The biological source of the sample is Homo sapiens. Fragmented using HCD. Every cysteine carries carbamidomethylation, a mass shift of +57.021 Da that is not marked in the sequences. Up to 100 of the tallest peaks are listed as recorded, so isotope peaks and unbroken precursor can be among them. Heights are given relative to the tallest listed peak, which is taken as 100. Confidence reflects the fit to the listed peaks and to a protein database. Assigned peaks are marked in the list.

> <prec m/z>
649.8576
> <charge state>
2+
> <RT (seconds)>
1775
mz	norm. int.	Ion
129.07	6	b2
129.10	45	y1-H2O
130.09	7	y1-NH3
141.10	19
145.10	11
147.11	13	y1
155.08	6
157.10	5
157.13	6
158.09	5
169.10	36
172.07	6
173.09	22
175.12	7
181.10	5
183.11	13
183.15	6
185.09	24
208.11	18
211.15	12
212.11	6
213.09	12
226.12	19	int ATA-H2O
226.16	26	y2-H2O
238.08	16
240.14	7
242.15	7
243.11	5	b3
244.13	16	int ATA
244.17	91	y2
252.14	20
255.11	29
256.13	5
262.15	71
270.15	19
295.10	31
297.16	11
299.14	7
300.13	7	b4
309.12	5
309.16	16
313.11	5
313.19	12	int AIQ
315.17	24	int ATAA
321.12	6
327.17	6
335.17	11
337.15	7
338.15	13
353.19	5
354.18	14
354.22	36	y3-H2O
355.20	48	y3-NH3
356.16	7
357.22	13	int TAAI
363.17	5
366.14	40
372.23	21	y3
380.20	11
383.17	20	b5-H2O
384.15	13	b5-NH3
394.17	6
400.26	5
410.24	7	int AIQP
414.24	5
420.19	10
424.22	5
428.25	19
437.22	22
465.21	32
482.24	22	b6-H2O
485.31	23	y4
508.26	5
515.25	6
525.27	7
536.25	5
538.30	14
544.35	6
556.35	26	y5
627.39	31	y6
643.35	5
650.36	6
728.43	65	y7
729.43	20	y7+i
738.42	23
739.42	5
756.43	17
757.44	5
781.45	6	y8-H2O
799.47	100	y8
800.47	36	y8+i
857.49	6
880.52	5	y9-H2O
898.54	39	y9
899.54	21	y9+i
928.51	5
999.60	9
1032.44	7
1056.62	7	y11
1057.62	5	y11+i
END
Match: GANGTVATAAIQPK
Posterior probability: 99%
Formula: C55H95N17O19
Mass error: +1.3 ppm
From protein: SH3 domain-containing kinase-binding protein 1 (SH3KBP1, Q96B97)
Position in protein: 195-208
Taxon: Homo sapiens
Order not shown by the fragments: G1-A2